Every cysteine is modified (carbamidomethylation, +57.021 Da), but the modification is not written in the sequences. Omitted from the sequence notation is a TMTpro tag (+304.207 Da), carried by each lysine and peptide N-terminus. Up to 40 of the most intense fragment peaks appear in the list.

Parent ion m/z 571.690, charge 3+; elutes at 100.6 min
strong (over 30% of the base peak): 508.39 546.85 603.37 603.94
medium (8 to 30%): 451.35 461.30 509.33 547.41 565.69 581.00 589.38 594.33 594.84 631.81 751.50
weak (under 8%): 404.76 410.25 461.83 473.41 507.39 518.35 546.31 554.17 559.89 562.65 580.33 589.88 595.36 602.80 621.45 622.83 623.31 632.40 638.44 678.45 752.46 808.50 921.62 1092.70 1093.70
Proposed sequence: YGLIGLNGIGK (confident, 99%)
Calculated monoisotopic mass: 1712.0482 Da
Bonds covered: 8 of 10
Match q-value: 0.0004
From protein: ATP-binding cassette sub-family F member 2 (ABCF2, Q9UG63)
Position in protein: 114-124
Protein's organism: Homo sapiens
Observed mass: 1712.048 Da
Peak identities: 404.76 (b5 2+), 451.35 (y1), 461.30 (b6 2+), 507.39 (b2-H2O), 508.39 (y2), 509.33 (y2 iso1), 518.35 (b7 2+), 546.85 (b8 2+), 565.69 (parent-H2O 3+), 594.84 (y9 2+ or b9-H2O 2+), 603.37 (b9 2+), 621.45 (y3), 631.81 (b10 2+), 638.44 (b3), 678.45 (y4), 751.50 (b4), 752.46 (b4 iso1), 808.50 (b5), 921.62 (b6), 1092.70 (b8), 1093.70 (b8 iso1)

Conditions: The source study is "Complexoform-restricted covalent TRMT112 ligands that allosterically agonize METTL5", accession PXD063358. The sample was sourced from Homo sapiens. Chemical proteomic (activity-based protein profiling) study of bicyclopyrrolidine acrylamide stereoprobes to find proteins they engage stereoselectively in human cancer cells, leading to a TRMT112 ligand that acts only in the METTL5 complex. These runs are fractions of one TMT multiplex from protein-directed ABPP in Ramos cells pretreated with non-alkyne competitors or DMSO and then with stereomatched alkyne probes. Conditions of this sample: strain: Ramos; material: cells; extract: streptavidin enrichment of probe-labelled proteins (protein-directed ABPP); method: TMT multiplex, MS3, Orbitrap; multiplexed conditions: DMSO or competitors FWG-1A, FWG-1B, FWG-2A, FWG-2B (50 µM, 3 h) followed by alkyne probes FWG-3A, FWG-3B, FWG-4A, FWG-4B (10 µM, 1 h); fraction: 01. The proteins had been digested by trypsin. Peptides were fragmented with CID. Expect fragment mass errors of up to 0.5 m/z.